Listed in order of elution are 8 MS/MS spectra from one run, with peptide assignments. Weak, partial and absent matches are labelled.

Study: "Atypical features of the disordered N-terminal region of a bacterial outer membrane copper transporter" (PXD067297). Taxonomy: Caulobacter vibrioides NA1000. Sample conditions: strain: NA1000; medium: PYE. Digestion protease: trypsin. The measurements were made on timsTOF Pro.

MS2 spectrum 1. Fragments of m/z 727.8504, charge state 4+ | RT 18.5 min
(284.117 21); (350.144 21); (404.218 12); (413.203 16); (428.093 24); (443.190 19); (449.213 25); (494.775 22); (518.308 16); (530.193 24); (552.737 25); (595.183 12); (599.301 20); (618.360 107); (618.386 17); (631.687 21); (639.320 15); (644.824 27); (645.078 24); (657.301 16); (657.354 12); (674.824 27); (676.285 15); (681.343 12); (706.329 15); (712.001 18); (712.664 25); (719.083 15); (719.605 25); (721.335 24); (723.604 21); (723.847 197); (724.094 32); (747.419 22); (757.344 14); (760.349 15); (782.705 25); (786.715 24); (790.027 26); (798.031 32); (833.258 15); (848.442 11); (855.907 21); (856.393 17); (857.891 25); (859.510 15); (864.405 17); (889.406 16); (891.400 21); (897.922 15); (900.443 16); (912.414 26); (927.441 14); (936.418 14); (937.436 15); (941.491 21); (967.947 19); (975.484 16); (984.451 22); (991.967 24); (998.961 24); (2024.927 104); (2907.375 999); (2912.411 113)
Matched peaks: y4 = 404.218, y6 = 618.360, y9 = 941.491, y12 2+ = 599.301, y18 2+ = 897.922, b7 = 760.349, b13 2+ = 706.329, b16 2+ = 856.393, b18 2+ = 927.441, b19 2+ = 984.451, b20 = 2024.927, b21 3+ = 721.335, b23 3+ = 798.031, y18-NH3 2+ = 889.406, b5-NH3 = 530.193, p-NH3 4+ = 723.604
Proposed peptide: SMN[+0.9840]NVGRPTRPEAANDAANGHETLTGAR
Confidence: 0.30
Next best: SMNN[+0.9840]VGRPTRPEAANDAANGHETLTGAR, 0.10
Positional isomers that this scan does not fully resolve.

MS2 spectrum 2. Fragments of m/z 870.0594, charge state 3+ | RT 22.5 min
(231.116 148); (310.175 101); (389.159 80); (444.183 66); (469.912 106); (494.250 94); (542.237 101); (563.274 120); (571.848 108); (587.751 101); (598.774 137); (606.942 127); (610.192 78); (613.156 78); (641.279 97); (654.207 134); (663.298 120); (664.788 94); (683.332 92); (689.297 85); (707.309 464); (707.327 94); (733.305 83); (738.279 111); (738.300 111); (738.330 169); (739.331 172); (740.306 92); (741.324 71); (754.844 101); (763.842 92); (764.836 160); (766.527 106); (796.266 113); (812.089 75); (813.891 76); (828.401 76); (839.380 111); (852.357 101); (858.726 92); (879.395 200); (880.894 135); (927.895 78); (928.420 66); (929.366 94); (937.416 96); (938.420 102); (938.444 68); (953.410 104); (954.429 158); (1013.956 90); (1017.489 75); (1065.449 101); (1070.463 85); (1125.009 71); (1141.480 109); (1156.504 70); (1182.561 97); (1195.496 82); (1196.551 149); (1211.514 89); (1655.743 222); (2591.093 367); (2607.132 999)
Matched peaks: y2 = 310.175, y5 = 641.279, y6 = 738.330, y7 = 852.357, y8 = 953.410, y16 2+ = 839.380, y18 2+ = 938.420, y22 2+ = 1182.561, b6 = 733.305, b11 = 1156.504, b14 2+ = 707.309, b15 2+ = 763.842, b16 = 1655.743, y9-NH3 = 1065.449, y12-H2O 2+ = 689.297, y17-H2O 2+ = 880.894, b12-H2O = 1195.496, b15-H2O 2+ = 754.844, b22-NH3 2+ = 1141.480
Proposed peptide: EDTC[+57.0215]ARPTPGAGAQ[+0.9840]IETNPGNC[+57.0215]YK
Confidence: 0.80
Next best: EDTC[+57.0215]ARPTPGAGAQIETNPGNC[+57.0215]YK with an M+1 precursor, 0.05
The 1 Da shift has two readings: isotope or deamidation.

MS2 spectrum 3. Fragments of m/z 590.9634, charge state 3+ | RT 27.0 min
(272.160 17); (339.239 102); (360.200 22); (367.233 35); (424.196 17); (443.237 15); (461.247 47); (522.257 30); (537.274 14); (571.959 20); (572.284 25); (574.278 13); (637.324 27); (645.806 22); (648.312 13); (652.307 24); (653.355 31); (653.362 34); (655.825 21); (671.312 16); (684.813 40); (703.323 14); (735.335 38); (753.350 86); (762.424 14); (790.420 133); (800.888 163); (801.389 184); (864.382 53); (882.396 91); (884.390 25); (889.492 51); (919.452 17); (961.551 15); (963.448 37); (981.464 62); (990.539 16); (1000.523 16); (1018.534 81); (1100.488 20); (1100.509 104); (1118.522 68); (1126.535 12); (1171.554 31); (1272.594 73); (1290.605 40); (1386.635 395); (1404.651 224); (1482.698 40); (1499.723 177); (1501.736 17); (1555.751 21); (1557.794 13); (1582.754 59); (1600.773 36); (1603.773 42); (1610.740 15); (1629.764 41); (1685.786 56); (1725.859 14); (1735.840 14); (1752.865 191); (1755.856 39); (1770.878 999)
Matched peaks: y3 = 360.200, y4 = 461.247, y6 = 753.350, y7 = 882.396, y8 = 981.464, y9 = 1118.522, y11 = 1290.605, y11 2+ = 645.806, y12 = 1404.651, y14 = 1600.773, y14 2+ = 800.888, y15 3+ = 571.959, b4 = 367.233, b7 = 653.362, b8 = 790.420, b9 = 889.492, b10 = 1018.534, b12 2+ = 655.825, y4-H2O = 443.237, y5-H2O = 572.284, y6-H2O = 735.335, y7-H2O = 864.382, y8-H2O = 963.448, y9-H2O = 1100.509, y10-H2O = 1171.554, y11-H2O = 1272.594, y12-H2O = 1386.635, y13-H2O = 1499.723, y14-H2O = 1582.754, b10-H2O = 1000.523, a4 = 339.239, a8 = 762.424, a10 = 990.539, p = 1770.878, internal NTAH = 424.196, y14 2+ isotope = 801.389
Proposed peptide: GIT[-18.0106]INTAHVEYETANR
Confidence: 0.40
Next best: GITINT[-18.0106]AHVEYETANR, 0.10
Positional isomers that this scan does not fully resolve.

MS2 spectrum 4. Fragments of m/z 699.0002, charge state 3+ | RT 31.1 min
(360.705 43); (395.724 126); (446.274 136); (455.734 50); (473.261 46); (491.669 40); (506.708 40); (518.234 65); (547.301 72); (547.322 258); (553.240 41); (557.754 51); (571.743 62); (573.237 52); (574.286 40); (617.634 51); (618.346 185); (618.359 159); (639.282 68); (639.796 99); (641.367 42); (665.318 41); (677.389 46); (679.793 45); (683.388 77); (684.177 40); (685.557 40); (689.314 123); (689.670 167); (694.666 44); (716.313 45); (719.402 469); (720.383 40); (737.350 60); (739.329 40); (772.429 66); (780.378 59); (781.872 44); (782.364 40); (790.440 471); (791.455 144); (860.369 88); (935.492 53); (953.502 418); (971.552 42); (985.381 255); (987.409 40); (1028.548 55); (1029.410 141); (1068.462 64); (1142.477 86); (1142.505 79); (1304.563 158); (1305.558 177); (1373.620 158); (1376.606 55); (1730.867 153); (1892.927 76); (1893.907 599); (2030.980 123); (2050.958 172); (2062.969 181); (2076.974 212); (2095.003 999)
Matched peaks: y4 = 446.274, y5 = 547.322, y6 = 618.359, y7 = 719.402, y8 = 790.440, y8 2+ = 395.724, y9 = 953.502, b10 = 1029.410, b11 = 1142.505, b12 = 1305.558, b13 = 1376.606, y8-H2O = 772.429, y9-H2O = 935.492, p = 2095.003
Proposed peptide: AEYAVSPDTAIYATATGNKK and an aluminium ion in place of three protons (+23.958 Da), position not fixed by the fragments
Confidence: 0.40
Next best: none in contention

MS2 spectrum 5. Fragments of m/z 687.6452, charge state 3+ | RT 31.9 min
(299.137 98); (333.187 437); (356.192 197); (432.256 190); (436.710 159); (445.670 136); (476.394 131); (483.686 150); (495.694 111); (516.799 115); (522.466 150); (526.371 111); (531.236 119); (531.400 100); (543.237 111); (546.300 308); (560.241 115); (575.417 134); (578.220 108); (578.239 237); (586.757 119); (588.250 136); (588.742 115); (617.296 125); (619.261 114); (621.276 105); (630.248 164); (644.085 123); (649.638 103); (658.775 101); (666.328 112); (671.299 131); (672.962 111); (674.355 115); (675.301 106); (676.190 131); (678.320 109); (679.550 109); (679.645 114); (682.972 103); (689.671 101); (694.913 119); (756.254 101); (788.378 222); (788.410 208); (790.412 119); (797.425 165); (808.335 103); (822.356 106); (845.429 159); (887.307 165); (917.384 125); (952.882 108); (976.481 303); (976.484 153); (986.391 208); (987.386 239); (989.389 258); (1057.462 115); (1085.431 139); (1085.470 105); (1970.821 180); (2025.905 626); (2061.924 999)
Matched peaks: y3 = 333.187, y4 = 432.256, y5 = 546.300, y6 = 674.355, y7 = 788.410, y9 = 976.481, b4 = 356.192, b8 = 887.307, b9 = 986.391, b10 = 1085.431, y8-NH3 2+ = 436.710, b9 isotope = 987.386
Proposed peptide: LANGSIDYVVSTNQNVASR + an iron(III) ion in place of three protons (+52.911 Da) (site open)
Confidence: 0.90
Next best: none in contention

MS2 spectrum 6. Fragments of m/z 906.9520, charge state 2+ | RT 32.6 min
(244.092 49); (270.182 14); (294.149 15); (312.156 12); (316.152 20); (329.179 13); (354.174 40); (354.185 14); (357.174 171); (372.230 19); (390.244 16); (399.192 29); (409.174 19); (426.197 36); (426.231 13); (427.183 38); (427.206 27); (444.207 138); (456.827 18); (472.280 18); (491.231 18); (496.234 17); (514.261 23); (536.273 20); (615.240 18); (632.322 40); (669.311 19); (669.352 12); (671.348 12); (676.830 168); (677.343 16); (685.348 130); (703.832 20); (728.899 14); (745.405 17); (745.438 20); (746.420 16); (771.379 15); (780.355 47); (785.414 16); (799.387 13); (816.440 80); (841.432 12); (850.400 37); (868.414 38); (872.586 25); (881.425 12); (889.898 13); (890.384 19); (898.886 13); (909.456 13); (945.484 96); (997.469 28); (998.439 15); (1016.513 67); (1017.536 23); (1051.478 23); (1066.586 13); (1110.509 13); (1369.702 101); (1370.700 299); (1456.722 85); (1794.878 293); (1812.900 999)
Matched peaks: y5 = 632.322, y6 = 745.405, y7 = 816.440, y8 = 945.484, y9 = 1016.513, y12 = 1369.702, y12 2+ = 685.348, y13 = 1456.722, y14 2+ = 785.414, b2 = 244.092, b3 = 357.174, b4 = 444.207, b6 = 669.311, b8 = 868.414, b9 = 997.469, y12-NH3 2+ = 676.830, b4-H2O = 426.197, b4-NH3 = 427.183, b7-NH3 = 780.355, b8-H2O = 850.400, b10-NH3 = 1051.478, a3 = 329.179, internal PQQ = 354.174, internal ISPQ = 426.231
Proposed peptide: QDISPQQAEALN[+0.9840]EQLK
Confidence: 0.60
Next best: QDISPQQAEALNEQ[+0.9840]LK, 0.35
Positional isomers that this scan does not fully resolve.

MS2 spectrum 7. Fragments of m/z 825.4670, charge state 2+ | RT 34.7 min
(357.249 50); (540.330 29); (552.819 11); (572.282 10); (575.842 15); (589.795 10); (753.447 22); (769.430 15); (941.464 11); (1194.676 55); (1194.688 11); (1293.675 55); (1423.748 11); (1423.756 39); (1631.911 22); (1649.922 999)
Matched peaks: y3 = 357.249, y7 = 753.447, y10 2+ = 540.330, y11 = 1194.688, y13 = 1423.756, b12 = 1293.675, p = 1649.922
Proposed peptide: LLNDN[+0.9840]GLRPAVEPLK
Confidence: 0.40
Next best: none in contention

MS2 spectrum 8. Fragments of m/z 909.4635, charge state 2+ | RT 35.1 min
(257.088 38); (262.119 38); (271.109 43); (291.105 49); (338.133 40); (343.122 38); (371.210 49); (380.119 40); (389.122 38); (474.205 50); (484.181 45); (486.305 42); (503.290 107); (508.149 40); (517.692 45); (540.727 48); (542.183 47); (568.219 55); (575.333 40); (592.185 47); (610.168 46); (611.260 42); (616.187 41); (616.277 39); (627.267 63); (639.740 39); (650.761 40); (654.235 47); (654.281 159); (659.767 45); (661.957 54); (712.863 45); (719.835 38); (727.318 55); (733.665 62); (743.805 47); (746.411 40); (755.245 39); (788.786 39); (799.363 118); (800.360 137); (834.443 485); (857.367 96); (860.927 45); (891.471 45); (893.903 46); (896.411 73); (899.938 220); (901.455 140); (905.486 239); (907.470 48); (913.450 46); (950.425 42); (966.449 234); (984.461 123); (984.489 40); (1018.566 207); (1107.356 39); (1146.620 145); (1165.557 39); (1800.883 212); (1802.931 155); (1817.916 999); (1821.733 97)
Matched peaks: y4 = 503.290, y7 = 834.443, y8 = 905.486, y9 = 1018.566, y10 = 1146.620, b8 = 800.360, b9 = 913.450, b10 = 984.461, b5-H2O = 484.181, b6-NH3 = 542.183, b7-H2O = 654.281, b9-NH3 = 896.411, b10-H2O = 966.449, p = 1817.916
Proposed peptide: NN[+0.9840]GTNGLQLAPYATVQR
Confidence: 0.40
Next best: NNGTN[+0.9840]GLQLAPYATVQR, 0.30; N[+0.9840]NGTNGLQLAPYATVQR, 0.20
Positional isomers that this scan does not fully resolve.